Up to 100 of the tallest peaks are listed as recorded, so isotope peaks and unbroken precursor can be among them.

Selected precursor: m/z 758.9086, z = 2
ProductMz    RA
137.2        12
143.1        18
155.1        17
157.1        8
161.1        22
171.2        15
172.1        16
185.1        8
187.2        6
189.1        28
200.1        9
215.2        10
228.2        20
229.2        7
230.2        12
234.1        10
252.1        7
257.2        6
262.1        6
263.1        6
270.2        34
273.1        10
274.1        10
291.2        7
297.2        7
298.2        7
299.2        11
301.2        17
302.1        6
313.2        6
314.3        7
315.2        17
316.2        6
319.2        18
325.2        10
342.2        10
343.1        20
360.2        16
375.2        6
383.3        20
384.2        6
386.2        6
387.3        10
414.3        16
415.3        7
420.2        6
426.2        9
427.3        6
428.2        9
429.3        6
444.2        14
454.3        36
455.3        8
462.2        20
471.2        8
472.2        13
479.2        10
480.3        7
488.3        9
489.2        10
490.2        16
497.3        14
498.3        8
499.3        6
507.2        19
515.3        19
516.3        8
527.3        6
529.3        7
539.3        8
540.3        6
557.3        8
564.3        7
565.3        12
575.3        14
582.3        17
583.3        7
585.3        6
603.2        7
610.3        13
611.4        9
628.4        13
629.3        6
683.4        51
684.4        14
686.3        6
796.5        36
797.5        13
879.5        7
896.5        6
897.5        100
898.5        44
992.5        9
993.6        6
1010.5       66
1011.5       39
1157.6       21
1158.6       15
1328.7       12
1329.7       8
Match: STGNFLTLTQAIDK(+8) (confidence 99%)
Elemental formula: C60[13C]6H109N15[15N]2O23
Monoisotopic mass: 1515.8024 Da
Matched intensity: 58%
Cleavages seen: 11 of 13
From protein: Leucine--tRNA ligase, cytoplasmic (LARS1, Q9P2J5)
Position in protein: 720-733
Matched peaks: 137.2 y(1)-H2O, 155.1 y(1), 161.1 a(2), 171.2 b(2)-H2O, 189.1 b(2), 228.2 b(3)-H2O, 252.1 y(2)-H2O, 270.2 y(2), 342.2 b(4)-H2O, 343.1 b(4)-NH3, 360.2 b(4), 383.3 y(3), 384.2 y(3) M+1, 454.3 y(4), 455.3 y(4) M+1, 479.2 a(5), 489.2 b(5)-H2O, 490.2 b(5)-NH3, 507.2 b(5), 564.3 y(5)-H2O, 565.3 y(5)-NH3, 582.3 y(5), 583.3 y(5) M+1, 603.2 b(6)-NH3, 683.4 y(6), 684.4 y(6) M+1, 796.5 y(7), 797.5 y(7) M+1, 879.5 y(8)-H2O, 897.5 y(8), 898.5 y(8) M+1, 1010.5 y(9), 1011.5 y(9) M+1, 1157.6 y(10), 1158.6 y(10) M+1, 1328.7 y(12), 1329.7 y(12) M+1

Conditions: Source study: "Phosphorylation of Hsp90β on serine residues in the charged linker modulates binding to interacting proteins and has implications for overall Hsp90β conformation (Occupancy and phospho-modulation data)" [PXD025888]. The sample was prepared from Homo sapiens. The experiment used Orbitrap Fusion as its mass spectrometer. Low-resolution MS/MS; allow 0.5 m/z on fragment masses.